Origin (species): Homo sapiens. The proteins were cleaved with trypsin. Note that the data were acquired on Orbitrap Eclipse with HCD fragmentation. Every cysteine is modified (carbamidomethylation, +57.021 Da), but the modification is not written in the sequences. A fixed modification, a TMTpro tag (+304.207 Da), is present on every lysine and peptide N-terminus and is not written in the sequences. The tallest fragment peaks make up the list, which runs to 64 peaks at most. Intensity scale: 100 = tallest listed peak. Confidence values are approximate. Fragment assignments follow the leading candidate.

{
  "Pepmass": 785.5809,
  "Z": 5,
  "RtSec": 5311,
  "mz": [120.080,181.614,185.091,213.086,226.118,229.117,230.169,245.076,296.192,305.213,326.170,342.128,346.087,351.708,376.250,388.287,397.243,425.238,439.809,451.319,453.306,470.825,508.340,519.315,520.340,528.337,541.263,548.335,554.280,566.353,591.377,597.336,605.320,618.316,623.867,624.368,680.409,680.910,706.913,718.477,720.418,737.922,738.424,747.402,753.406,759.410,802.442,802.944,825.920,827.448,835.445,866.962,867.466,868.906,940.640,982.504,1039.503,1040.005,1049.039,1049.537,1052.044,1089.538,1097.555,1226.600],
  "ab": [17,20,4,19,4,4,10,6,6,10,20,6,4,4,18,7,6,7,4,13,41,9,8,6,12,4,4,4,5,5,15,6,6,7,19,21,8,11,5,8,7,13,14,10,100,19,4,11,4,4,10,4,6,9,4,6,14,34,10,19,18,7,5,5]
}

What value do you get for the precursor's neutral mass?
From (m/z − 1.00728) × 5 we get 3922.868 Da.

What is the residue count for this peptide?
Length: 26 residues.

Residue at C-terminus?
It is lysine (K).

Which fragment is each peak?
451.319: y1+ | 618.316: y2+ | 376.250: b1+ | 453.306: b3++ | 566.353: b5++ | 623.867: b6++ | 680.409: b7++ | 737.922: b8++ | 802.442: b9++ | 866.962: b10++ | 1039.503: b13++ | 520.340: y2-H3PO4+ | 591.377: y3-H3PO4+ | 296.192: y3-H3PO4++ | 720.418: y4-H3PO4+ | 835.445: y5-H3PO4+ | 982.504: y6-H3PO4+ | 326.170: int(PDL) | 342.128: int(PED) | 346.087: int(DDD) | 425.238: int(VPDL) | 554.280: int(PDLVE) | 120.080: immonium F | 305.213: whole tag | 624.368: b6++ M+1 | 680.910: b7++ M+1 | 738.424: b8++ M+1 | 867.466: b10++ M+1

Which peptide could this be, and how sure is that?
APKPEDIDEEDDDVPDLVENFDEAS[Phospho]K [99%]